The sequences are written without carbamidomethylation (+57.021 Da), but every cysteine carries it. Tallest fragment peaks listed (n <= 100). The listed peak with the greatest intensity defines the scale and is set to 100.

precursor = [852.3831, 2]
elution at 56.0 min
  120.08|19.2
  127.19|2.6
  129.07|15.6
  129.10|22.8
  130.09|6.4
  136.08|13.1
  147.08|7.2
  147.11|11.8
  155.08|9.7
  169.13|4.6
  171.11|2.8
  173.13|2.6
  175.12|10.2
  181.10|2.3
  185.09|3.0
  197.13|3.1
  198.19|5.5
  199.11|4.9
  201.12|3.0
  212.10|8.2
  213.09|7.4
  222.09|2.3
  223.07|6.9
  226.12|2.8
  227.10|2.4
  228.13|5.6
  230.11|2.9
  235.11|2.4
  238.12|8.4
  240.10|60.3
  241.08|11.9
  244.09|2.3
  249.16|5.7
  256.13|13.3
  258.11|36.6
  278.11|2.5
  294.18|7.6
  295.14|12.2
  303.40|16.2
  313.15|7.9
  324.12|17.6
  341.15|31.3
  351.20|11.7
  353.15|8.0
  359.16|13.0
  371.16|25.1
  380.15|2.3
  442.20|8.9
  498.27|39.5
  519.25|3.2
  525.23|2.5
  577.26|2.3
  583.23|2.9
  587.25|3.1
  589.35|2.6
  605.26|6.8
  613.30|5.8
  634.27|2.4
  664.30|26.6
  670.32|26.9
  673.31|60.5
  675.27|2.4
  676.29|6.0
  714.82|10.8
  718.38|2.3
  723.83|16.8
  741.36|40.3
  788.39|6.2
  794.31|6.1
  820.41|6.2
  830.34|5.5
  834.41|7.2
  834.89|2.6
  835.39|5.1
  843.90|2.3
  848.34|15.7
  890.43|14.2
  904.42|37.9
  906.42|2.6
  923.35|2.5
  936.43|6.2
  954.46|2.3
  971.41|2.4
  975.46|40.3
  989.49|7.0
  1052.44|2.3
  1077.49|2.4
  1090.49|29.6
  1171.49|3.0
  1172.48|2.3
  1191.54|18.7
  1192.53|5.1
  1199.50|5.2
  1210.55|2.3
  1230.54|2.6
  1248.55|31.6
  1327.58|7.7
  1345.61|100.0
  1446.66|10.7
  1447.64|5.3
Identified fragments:
147.11	y(1) +K
294.18	y(2) +F
351.20	y(3) +G
498.27	y(4) +F
613.30	y(5) +D
670.32	y(6) +G
741.36	y(7) +A
904.42	y(8) +Y
975.46	y(9) +A
1090.49	y(10) +D
1191.54	y(11) +T
1248.55	y(12) +G
1345.61	y(13) +P
673.31	y(13)^2
1446.66	y(14) +T
723.83	y(14)^2
258.11	b(2) +EQ
359.16	b(3) +T
129.10	y(1)-H2O
130.09	y(1)-NH3
1230.54	y(12)-H2O
664.30	y(13)-H2O^2
714.82	y(14)-H2O^2
240.10	b(2)-H2O
241.08	b(2)-NH3
341.15	b(3)-H2O
230.11	a(2)
129.07	int AG
155.08	int PG
171.11	int TP-CO
181.10	int TP-H2O
199.11	int TP
235.11	int AY
238.12	int TPG-H2O
244.09	int AGD
256.13	int TPG
371.16	int PGTD
442.20	int PGTDA
605.26	int PGTDAY
120.08	immonium F
136.08	immonium Y
Peptide candidates:
  EQTPGTDAYAGDFGFK (very high)
Monoisotopic mass: 1702.7475 Da; Precursor error: +2.4 ppm; Share of listed intensity explained: 73%; Order not fixed by the main ion series: E1-Q2

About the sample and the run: Protease for the digest: trypsin. Fragmentation was done with HCD.